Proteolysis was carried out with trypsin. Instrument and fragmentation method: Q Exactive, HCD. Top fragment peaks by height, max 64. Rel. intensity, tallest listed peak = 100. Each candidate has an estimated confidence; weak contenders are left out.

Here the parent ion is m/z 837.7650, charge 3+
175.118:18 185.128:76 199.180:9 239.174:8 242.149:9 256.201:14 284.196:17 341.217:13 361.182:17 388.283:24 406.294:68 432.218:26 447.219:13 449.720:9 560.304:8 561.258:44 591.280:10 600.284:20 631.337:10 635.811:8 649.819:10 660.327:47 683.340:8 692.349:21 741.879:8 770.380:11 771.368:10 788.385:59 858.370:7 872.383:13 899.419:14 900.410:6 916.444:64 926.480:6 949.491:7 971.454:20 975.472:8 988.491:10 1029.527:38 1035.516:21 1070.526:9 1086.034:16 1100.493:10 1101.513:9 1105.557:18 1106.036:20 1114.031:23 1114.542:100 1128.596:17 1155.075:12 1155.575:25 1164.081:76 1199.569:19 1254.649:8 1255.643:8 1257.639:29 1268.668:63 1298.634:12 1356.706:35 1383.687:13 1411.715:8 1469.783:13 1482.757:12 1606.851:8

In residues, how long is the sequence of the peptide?
A total of 23 residues.

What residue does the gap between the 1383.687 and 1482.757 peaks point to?
The residue matching the gap of 99.070 is valine (V), residue mass 99.068.

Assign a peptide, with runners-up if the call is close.
AIVGTGDYQHIVEVLQQVEAGER
Certainty: firm
Other possibilities: -

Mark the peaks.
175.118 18 y1
185.128 76 b2
199.180 9 ?
239.174 8 ?
242.149 9 int. LQ
256.201 14 a3
284.196 17 b3
341.217 13 b4
361.182 17 y3
388.283 24 ?
406.294 68 ?
432.218 26 y4
447.219 13 ?
449.720 9 y8-H2O^2
560.304 8 ?
561.258 44 y5
591.280 10 ?
600.284 20 ?
631.337 10 ?
635.811 8 ?
649.819 10 ?
660.327 47 y6
683.340 8 b13-H2O^2
692.349 21 b13^2
741.879 8 b14^2
770.380 11 y7-H2O
771.368 10 ?
788.385 59 y7
858.370 7 ?
872.383 13 ?
899.419 14 y8-NH3
900.410 6 ?
916.444 64 y8
926.480 6 b17^2
949.491 7 y16^2
971.454 20 ?
975.472 8 ?
988.491 10 ?
1029.527 38 y9
1035.516 21 y18^2
1070.526 9 ?
1086.034 16 y19^2
1100.493 10 ?
1101.513 9 ?
1105.557 18 ?
1106.036 20 y20-NH3^2
1114.031 23 ?
1114.542 100 y20^2
1128.596 17 y10
1155.075 12 y21-H2O^2
1155.575 25 b11
1164.081 76 y21^2
1199.569 19 ?
1254.649 8 b12
1255.643 8 b12+i
1257.639 29 y11
1268.668 63 ?
1298.634 12 ?
1356.706 35 y12
1383.687 13 b13
1411.715 8 ?
1469.783 13 y13
1482.757 12 b14
1606.851 8 y14

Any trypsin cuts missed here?
No site was missed.

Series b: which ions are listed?
b2, b3, b4, b11, b12, b13, b14 and b17.

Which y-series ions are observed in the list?
y1, y3, y4, y5, y6, y7, y8, y9, y10, y11, y12, y13, y14, y16, y18, y19, y20 and y21.